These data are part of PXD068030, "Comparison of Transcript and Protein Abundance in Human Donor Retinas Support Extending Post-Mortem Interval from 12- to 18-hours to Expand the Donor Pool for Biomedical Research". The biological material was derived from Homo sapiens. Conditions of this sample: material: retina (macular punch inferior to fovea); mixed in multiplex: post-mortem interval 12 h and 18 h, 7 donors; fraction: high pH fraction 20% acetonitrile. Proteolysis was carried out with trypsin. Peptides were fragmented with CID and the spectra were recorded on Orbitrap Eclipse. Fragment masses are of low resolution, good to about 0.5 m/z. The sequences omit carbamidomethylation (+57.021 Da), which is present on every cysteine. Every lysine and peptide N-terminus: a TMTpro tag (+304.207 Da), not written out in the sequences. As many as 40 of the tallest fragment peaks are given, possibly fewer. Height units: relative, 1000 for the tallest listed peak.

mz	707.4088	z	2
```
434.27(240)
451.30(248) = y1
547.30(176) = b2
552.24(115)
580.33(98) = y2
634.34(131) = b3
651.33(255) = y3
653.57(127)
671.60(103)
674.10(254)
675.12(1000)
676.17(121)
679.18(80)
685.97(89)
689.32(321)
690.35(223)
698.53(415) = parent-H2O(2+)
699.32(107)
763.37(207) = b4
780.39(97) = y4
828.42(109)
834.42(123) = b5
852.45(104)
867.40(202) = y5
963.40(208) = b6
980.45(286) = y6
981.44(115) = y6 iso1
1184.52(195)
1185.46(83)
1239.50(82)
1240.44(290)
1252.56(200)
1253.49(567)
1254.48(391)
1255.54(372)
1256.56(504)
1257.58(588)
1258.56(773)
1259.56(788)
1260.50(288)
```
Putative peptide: ELSEAEK (very strong, 99%)
PTMs: only the fixed ones; Calculated mass: 1412.8008 Da; Mass error: +1.6 ppm; Matched intensity: 24%; Protein: Protein O-GlcNAcase (OGA, O60502); Stretches of unproven order: none